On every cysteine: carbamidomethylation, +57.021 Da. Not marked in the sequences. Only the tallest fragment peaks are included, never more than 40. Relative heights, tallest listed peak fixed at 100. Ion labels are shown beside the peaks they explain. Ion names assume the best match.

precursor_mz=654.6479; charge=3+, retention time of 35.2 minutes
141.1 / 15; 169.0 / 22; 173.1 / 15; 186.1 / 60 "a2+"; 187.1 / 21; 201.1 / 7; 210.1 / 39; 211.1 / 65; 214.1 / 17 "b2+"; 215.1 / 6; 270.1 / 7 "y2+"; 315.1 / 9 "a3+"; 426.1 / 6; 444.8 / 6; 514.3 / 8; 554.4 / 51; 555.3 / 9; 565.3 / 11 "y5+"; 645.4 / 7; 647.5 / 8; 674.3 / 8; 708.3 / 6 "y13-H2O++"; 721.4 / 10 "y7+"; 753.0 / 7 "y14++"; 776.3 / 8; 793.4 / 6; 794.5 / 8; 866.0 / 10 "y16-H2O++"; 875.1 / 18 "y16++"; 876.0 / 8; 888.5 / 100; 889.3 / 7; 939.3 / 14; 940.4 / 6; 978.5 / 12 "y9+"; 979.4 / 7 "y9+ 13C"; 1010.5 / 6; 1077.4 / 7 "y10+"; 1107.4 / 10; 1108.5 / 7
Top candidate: NVEDAQLDVEQGVGHTDK(+8) (highly likely)
Monoisotopic mass: 1960.9218 Da; Precursor error: +0.1 ppm; Bond coverage: 7 of 17; From protein: Protein SSO1 (SSO1, P32867); Position in protein: 234-251; Organism: Saccharomyces cerevisiae; Measured neutral mass: 1960.922 Da

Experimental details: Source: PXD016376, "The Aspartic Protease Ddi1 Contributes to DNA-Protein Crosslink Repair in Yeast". organism=Saccharomyces cerevisiae. Recorded for this sample: material: chromatin fraction. Protein digestion was performed with trypsin. Instrument: Orbitrap Fusion; fragmentation: HCD. Fragment m/z values are accurate only to about 0.5.